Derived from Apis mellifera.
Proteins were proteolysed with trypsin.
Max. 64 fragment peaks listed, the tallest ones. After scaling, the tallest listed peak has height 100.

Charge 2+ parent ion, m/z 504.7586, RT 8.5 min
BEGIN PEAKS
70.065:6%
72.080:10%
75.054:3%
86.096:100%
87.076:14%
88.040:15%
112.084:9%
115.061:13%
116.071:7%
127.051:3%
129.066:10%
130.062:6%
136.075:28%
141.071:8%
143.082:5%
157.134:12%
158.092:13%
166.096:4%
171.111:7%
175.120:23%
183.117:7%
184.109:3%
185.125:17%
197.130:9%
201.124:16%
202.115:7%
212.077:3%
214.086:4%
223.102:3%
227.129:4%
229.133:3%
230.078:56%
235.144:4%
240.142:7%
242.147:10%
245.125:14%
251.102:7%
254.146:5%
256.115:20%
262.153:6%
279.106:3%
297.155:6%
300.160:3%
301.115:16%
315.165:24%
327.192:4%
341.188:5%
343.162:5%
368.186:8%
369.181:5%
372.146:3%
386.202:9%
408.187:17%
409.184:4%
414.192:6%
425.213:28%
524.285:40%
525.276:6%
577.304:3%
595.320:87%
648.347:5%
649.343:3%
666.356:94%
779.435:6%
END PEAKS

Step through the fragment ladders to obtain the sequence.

The precursor at m/z 504.7586 with charge 2+ has a neutral mass of 1007.503 Da.

The y-ion series, read from the C-terminus, with a start of 19.018 (water plus a proton):
y1 175.120: +156.102 = R
y2 262.153: +87.033 = S
y3 425.213: +163.060 = Y
y4 524.285: +99.072 = V
y5 595.320: +71.035 = A
y6 666.356: +71.036 = A
y7 779.435: +113.079 = L/I
Gap from the last y ion to MH+: 229.07 = a gap that fits D + N (order open)

b ladder, read from the N-terminal end, beginning with a proton (1.007):
b ion 230.078: +229.071 = a gap that fits D + N (order open)
b ion 343.162: +113.084 = L/I
b ion 414.192: +71.030 = A

Reading, N- to C-terminus: {229.071}LAAVYSR (unresolved stretches are given as masses). Mass does not tell L from I, so L stands for either.

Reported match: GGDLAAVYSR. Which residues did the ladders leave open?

229.071 Da is GGD, whose residues add up to 229.070.
Its calculated mass is 1007.504 Da, and the precursor gives 1007.503.

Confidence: 99%
What each peak is:
mz,ion
175.12,y1
262.15,y2
425.21,y3
524.29,y4
595.32,y5
666.36,y6
779.44,y7
230.08,b3
343.16,b4
414.19,b5
158.09,y1-NH3
245.13,y2-NH3
408.19,y3-NH3
577.30,y5-H2O
648.35,y6-H2O
649.34,y6-NH3
315.17,a4
386.20,a5
143.08,internal AA
157.13,internal LA-CO
171.11,internal AV
185.13,internal LA
242.15,internal AAV
251.10,internal YS
300.16,internal DLA
72.08,imm(V)
86.10,imm(L/I)
88.04,imm(D)
112.08,imm(R-NH3)
136.08,imm(Y)
409.18,y3-NH3 13C